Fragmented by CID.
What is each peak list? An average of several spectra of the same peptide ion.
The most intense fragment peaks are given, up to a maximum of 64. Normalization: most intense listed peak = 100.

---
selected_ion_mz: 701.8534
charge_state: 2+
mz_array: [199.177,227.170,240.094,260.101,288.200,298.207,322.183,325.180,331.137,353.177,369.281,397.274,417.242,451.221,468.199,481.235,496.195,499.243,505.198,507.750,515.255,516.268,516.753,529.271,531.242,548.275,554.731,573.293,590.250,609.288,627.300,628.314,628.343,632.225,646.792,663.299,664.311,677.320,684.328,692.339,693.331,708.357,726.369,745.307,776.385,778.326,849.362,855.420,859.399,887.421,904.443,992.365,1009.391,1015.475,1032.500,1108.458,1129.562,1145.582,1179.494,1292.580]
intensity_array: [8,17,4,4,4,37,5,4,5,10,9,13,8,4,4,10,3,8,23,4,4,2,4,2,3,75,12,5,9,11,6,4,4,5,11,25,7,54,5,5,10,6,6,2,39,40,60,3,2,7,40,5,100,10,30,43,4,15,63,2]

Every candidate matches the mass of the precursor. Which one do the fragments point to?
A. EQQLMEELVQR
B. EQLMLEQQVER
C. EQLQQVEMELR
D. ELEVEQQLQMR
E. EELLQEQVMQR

Option: C; peptide: EQLQQVEMELR. The matched b and y ions number 4 for A, 4 for B, 13 for C, 1 for D and 1 for E.

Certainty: 99%
Peak assignments: 548.275 (y4) | 677.320 (y5) | 904.443 (y7) | 776.385 (y6) | 1032.500 (y8) | 1145.582 (y9) | 609.288 (b5-H2O) | 1015.475 (y8-NH3) | 693.331 (p-NH3²⁺) | 481.235 (b4-H2O) | 353.177 (b3-H2O) | 499.243 (b4) | 417.242 (y3) | 887.421 (y7-NH3) | 708.357 (b6-H2O) | 627.300 (b5) | 726.369 (b6) | 573.293 (y9²⁺) | 628.314 (y10-H2O²⁺) | 507.750 (y8-H2O²⁺) | 516.753 (y8²⁺) | 288.200 (y2) | 240.094 (b2-H2O)